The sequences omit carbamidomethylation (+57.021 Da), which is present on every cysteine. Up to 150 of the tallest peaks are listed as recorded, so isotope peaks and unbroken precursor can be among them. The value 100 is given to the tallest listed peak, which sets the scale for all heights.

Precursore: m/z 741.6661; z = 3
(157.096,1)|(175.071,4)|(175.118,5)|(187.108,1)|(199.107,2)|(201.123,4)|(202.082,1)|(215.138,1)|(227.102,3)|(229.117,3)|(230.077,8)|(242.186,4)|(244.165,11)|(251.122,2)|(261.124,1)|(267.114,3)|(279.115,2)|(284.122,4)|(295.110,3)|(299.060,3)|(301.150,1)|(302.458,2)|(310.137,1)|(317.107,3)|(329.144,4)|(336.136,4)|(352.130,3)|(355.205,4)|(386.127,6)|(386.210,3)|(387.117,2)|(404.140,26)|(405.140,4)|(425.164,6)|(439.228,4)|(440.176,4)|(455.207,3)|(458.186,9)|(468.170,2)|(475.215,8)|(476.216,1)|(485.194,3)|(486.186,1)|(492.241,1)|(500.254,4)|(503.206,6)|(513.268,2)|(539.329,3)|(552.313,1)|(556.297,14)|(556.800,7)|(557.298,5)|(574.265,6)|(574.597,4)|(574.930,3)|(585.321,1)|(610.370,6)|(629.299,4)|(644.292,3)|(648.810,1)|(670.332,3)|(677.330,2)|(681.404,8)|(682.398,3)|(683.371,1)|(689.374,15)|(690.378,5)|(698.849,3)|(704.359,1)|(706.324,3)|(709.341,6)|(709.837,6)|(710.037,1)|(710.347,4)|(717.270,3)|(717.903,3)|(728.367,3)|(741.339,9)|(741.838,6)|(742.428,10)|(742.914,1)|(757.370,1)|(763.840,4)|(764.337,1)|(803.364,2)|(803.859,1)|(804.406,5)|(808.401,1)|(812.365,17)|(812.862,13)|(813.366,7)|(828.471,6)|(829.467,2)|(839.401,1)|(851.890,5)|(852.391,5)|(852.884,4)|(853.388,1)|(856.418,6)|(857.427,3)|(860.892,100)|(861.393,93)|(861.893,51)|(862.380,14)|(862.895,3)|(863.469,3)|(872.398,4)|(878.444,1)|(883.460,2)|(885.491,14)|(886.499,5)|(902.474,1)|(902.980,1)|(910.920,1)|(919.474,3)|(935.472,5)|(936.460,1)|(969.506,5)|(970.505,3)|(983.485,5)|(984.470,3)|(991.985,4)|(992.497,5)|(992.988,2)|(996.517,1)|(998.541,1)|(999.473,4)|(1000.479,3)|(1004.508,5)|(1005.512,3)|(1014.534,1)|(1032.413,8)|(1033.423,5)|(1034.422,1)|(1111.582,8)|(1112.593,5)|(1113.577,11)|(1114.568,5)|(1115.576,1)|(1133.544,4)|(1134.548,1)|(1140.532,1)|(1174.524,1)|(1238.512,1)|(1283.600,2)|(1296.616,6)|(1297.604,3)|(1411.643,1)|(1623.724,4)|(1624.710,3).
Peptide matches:
* SSNDVPPDDYESLDHIYTR [99%]
Mods: none
Formula: C95H139N25O37
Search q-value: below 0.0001
Organism: Nasonia vitripennis
Residues the ladder does not order: N3-D4, S12-L13, Y17-T18
Fragment annotation: 175.071 (b2+), 175.118 (y1+), 201.123 (SL internal), 202.082 (SN internal), 229.117 (LD internal), 230.077 (ND internal), 310.137 (PPD internal), 317.107 (SND internal), 329.144 (NDV internal), 386.127 (b4-H2O+), 387.117 (b4-NH3+), 404.140 (b4+), 405.140 (b4+ isotope), 425.164 (PPDD internal), 439.228 (y3+), 475.215 (a5+), 476.216 (a5+ isotope), 485.194 (b5-H2O+), 486.186 (b5-NH3+), 503.206 (b5+), 552.313 (y4+), 648.810 (y10++), 689.374 (y5+), 690.378 (y5+ isotope), 706.324 (y11++), 717.270 (PPDDYE internal), 763.840 (y12++), 764.337 (y12++ isotope), 803.364 (y13-H2O++), 803.859 (y13-H2O++ isotope), 804.406 (y6+), 812.365 (y13++), 812.862 (y13++ isotope), 813.366 (y13++ 2nd isotope), 851.890 (y14-H2O++), 852.391 (y14-H2O++ isotope), 860.892 (y14++), 861.393 (y14++ isotope), 861.893 (y14++ 2nd isotope), 1004.508 (y8+), 1005.512 (y8+ isotope), 1133.544 (y9+), 1134.548 (y9+ isotope), 1296.616 (y10+), 1411.643 (y11+), 1623.724 (y13+)
Likely co-fragmented peptide: LKDIDKDIGDPEGFAAALHAK (3+), giving 242.186 (b2+), 355.205 (y3+), 539.329 (y5+), 585.321 (b5+), 681.404 (y7+), 828.471 (y8+), 885.491 (y9+), 998.541 (b9+), 1014.534 (y10+), 1111.582 (y11+), 1113.577 (b10+)

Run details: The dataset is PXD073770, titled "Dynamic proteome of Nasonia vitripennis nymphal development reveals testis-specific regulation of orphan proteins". Origin (species): Nasonia vitripennis. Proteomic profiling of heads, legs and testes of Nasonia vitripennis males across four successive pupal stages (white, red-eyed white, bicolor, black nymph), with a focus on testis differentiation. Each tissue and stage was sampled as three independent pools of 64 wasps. Protease used: trypsin. Instrument = Q Exactive HF.